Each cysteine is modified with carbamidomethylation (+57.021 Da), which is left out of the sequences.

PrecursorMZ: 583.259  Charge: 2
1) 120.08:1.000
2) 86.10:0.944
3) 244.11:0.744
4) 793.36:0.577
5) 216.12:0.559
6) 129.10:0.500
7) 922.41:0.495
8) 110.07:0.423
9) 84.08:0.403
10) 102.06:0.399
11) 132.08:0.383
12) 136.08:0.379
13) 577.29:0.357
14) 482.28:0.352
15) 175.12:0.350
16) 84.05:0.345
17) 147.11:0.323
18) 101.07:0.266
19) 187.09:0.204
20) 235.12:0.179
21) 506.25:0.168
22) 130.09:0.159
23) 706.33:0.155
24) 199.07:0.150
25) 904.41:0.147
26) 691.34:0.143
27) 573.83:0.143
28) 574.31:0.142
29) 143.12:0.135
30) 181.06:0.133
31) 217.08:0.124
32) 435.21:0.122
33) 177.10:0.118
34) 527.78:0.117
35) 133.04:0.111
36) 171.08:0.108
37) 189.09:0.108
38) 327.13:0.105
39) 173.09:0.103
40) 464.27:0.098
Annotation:
- 175.12: y1 +R
- 435.21: y3 +ME
- 506.25: y4 +A
- 577.29: y5 +A
- 706.33: y6 +E
- 793.36: y7 +S
- 922.41: y8 +E
- 244.11: b2 +GW
- 216.12: a2
- 84.05: immonium E-18
- 102.06: immonium E
Candidates, best first: {"GWESEAAMER": 0.99}
Cleavages seen: 7 of 9
Source protein: Cysteine desulfurase (NFS1, Q9Y697)
Location: 96-105
Precursor neutral mass: 1164.503 Da
Specificity: one end was not made by the enzyme

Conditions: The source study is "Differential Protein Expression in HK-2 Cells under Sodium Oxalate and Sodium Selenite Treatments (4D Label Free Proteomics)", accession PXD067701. The sample comes from Homo sapiens. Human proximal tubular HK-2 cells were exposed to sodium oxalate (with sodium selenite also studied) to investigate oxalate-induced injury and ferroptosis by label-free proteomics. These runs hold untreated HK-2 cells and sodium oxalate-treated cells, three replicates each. Sample conditions: strain: HK-2; material: cells; treatment: sodium oxalate. Proteolysis was carried out with trypsin. Precursors were fragmented using HCD; instrument: Q Exactive.